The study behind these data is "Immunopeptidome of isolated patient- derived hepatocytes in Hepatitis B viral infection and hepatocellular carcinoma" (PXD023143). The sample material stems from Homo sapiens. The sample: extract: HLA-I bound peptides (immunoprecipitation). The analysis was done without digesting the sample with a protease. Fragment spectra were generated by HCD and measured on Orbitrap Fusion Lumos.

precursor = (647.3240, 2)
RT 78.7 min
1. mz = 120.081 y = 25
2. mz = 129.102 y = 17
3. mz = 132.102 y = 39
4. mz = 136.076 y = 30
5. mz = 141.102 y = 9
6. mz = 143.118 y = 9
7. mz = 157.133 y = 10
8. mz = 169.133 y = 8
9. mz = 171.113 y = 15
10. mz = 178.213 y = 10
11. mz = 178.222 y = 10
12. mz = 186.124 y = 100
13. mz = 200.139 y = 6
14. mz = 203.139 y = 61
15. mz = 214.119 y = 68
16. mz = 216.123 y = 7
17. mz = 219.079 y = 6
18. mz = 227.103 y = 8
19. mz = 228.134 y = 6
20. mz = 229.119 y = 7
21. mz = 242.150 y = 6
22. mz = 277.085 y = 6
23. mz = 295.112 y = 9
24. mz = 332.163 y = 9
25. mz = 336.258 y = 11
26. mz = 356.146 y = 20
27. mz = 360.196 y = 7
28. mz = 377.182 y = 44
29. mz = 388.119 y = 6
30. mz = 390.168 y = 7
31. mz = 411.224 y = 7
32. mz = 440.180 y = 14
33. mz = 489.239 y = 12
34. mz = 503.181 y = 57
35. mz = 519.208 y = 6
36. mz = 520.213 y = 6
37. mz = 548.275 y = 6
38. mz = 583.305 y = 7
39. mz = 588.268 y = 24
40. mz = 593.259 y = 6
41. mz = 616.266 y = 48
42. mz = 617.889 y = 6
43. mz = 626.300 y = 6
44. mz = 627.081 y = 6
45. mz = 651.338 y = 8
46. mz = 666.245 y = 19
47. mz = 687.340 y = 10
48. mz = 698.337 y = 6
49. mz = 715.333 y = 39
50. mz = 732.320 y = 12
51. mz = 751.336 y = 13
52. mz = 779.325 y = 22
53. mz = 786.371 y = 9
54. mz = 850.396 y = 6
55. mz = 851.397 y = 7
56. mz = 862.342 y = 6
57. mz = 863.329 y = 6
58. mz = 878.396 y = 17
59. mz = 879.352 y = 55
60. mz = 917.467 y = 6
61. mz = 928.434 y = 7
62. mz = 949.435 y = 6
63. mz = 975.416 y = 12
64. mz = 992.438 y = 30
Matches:
1. NVYPEEM[Oxidation]IVAL	99%
Modified residues: oxidation on M7
Elemental formula: C58H92N12O19S
Calculated monoisotopic mass: 1292.6322 Da
Intensity explained: 64%
Bonds covered: 7 of 10
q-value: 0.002
Organism: Homo sapiens
Measured neutral mass: 1292.633 Da
Order not fixed by the main ion series: N1-V2, P4-E6
Peak assignments:
1. mz = 120.081 y = 25 assignment = unassigned
2. mz = 129.102 y = 17 assignment = unassigned
3. mz = 132.102 y = 39 assignment = y1
4. mz = 136.076 y = 30 assignment = immonium Y
5. mz = 141.102 y = 9 assignment = unassigned
6. mz = 143.118 y = 9 assignment = int VA-28
7. mz = 157.133 y = 10 assignment = unassigned
8. mz = 169.133 y = 8 assignment = unassigned
9. mz = 171.113 y = 15 assignment = int VA
10. mz = 178.213 y = 10 assignment = unassigned
11. mz = 178.222 y = 10 assignment = unassigned
12. mz = 186.124 y = 100 assignment = a2
13. mz = 200.139 y = 6 assignment = unassigned
14. mz = 203.139 y = 61 assignment = y2
15. mz = 214.119 y = 68 assignment = b2
16. mz = 216.123 y = 7 assignment = unassigned
17. mz = 219.079 y = 6 assignment = unassigned
18. mz = 227.103 y = 8 assignment = int PE
19. mz = 228.134 y = 6 assignment = unassigned
20. mz = 229.119 y = 7 assignment = unassigned
21. mz = 242.150 y = 6 assignment = unassigned
22. mz = 277.085 y = 6 assignment = int EM[Oxidation]
23. mz = 295.112 y = 9 assignment = unassigned
24. mz = 332.163 y = 9 assignment = unassigned
25. mz = 336.258 y = 11 assignment = unassigned
26. mz = 356.146 y = 20 assignment = int PEE
27. mz = 360.196 y = 7 assignment = int M[Oxidation]IV
28. mz = 377.182 y = 44 assignment = b3
29. mz = 388.119 y = 6 assignment = unassigned
30. mz = 390.168 y = 7 assignment = int YPE
31. mz = 411.224 y = 7 assignment = unassigned
32. mz = 440.180 y = 14 assignment = unassigned
33. mz = 489.239 y = 12 assignment = int EM[Oxidation]IV
34. mz = 503.181 y = 57 assignment = int PEEM[Oxidation]
35. mz = 519.208 y = 6 assignment = int YPEE
36. mz = 520.213 y = 6 assignment = unassigned
37. mz = 548.275 y = 6 assignment = unassigned
38. mz = 583.305 y = 7 assignment = unassigned
39. mz = 588.268 y = 24 assignment = unassigned
40. mz = 593.259 y = 6 assignment = unassigned
41. mz = 616.266 y = 48 assignment = int PEEM[Oxidation]I
42. mz = 617.889 y = 6 assignment = unassigned
43. mz = 626.300 y = 6 assignment = unassigned
44. mz = 627.081 y = 6 assignment = unassigned
45. mz = 651.338 y = 8 assignment = unassigned
46. mz = 666.245 y = 19 assignment = unassigned
47. mz = 687.340 y = 10 assignment = unassigned
48. mz = 698.337 y = 6 assignment = unassigned
49. mz = 715.333 y = 39 assignment = int PEEM[Oxidation]IV
50. mz = 732.320 y = 12 assignment = b6
51. mz = 751.336 y = 13 assignment = unassigned
52. mz = 779.325 y = 22 assignment = unassigned
53. mz = 786.371 y = 9 assignment = unassigned
54. mz = 850.396 y = 6 assignment = unassigned
55. mz = 851.397 y = 7 assignment = unassigned
56. mz = 862.342 y = 6 assignment = unassigned
57. mz = 863.329 y = 6 assignment = unassigned
58. mz = 878.396 y = 17 assignment = unassigned
59. mz = 879.352 y = 55 assignment = b7
60. mz = 917.467 y = 6 assignment = y8
61. mz = 928.434 y = 7 assignment = unassigned
62. mz = 949.435 y = 6 assignment = unassigned
63. mz = 975.416 y = 12 assignment = b8-17
64. mz = 992.438 y = 30 assignment = b8